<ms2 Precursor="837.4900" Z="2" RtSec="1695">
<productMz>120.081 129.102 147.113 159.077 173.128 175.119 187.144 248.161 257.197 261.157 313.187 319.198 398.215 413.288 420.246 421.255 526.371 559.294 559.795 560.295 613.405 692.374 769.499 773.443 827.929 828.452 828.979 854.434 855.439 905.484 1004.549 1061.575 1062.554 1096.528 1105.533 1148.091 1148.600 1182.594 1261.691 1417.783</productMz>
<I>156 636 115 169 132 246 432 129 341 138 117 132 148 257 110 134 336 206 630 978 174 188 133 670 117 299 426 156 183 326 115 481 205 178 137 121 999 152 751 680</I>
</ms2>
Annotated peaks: y1 +R at 175.119, y3 +VF at 421.255, y6 +AAE at 692.374, y8 +NV at 905.484, y9 +V at 1004.549, y10 +G at 1061.575, y11 +S at 1148.600, y12 +L at 1261.691, y14 +GV at 1417.783, y15²⁺ +K at 773.443, b2 +KK at 257.197, b4 +GV at 413.288, b5 +L at 526.371, b6 +S at 613.405, b8 +GV at 769.499, precursor-NH3²⁺ at 828.979, int(VNV) at 313.187, immonium F at 120.081
Best match: KKGVLSGVNVAAEVFR
Match confidence: almost certain
Modifications: none | Elemental formula: C75H128N22O21 | Matched intensity: 54% | Cleavages seen: 10 of 15 | Protein: Probable nicotinate-nucleotide pyrophosphorylase [carboxylating] (Amuc_1263, B2URK3) | Precursor neutral mass: 1672.965 Da

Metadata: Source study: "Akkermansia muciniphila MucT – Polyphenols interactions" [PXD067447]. Taxon: Akkermansia muciniphila ATCC BAA-835. The sample: strain: MucT (ATCC BAA-835); material: cells; medium: basal medium; treatment: vehicle control; time: 21 h. Digested with trypsin. Setup: Orbitrap Exploris 480, HCD.